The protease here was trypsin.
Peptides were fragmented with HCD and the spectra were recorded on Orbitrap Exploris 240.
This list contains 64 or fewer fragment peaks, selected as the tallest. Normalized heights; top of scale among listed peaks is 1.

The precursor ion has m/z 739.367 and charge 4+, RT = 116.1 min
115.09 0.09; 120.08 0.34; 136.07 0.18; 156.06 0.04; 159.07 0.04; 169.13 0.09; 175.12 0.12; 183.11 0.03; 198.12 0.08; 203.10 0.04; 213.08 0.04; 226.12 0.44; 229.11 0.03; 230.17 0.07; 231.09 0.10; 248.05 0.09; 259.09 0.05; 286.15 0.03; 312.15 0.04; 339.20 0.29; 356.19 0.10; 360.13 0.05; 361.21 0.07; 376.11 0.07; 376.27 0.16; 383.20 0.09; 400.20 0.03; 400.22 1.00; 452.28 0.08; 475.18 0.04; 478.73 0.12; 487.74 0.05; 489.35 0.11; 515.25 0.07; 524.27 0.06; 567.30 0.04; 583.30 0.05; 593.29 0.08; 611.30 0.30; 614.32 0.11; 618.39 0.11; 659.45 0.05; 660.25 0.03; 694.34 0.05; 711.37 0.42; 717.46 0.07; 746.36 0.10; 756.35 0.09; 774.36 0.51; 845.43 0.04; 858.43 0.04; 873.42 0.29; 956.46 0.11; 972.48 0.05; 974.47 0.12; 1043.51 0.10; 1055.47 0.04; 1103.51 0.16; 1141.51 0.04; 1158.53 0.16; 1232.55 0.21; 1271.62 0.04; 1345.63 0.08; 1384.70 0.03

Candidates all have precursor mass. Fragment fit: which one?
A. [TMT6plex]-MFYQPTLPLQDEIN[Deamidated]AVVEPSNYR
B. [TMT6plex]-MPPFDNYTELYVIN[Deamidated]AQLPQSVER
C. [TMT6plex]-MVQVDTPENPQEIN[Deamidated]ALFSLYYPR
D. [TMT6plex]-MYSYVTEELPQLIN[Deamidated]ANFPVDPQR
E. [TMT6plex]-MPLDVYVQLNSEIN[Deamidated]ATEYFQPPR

Best fit: D

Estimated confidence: 95%
Peak labels: 120.08 -> immonium F, 136.07 -> immonium Y, 175.12 -> y1, 198.12 -> internal-PQ-CO, 203.10 -> internal-TE-CO, 213.08 -> internal-DP, 226.12 -> internal-PQ, 229.11 -> internal-IN[Deamidated], 230.17 -> cleaved tag, 231.09 -> internal-TE, 259.09 -> internal-EE, 286.15 -> y2-NH3, 312.15 -> internal-PVD, 339.20 -> internal-LPQ, 356.19 -> y6^2, 360.13 -> internal-TEE, 361.21 -> b1, 383.20 -> y3-NH3, 400.22 -> y3, 452.28 -> internal-LPQL, 515.25 -> y4, 524.27 -> b2, 567.30 -> internal-PQLIN[Deamidated], 583.30 -> a3, 593.29 -> b3-H2O, 611.30 -> b3, 614.32 -> y5, 694.34 -> y6-NH3, 711.37 -> y6, 746.36 -> a4, 756.35 -> b4-H2O, 774.36 -> b4, 845.43 -> a5, 858.43 -> y7, 873.42 -> b5, 956.46 -> b6-H2O, 972.48 -> y8, 974.47 -> b6, 1043.51 -> y9, 1103.51 -> b7, 1141.51 -> y10-NH3, 1158.53 -> y10, 1232.55 -> b8, 1271.62 -> y11, 1345.63 -> b9, 1384.70 -> y12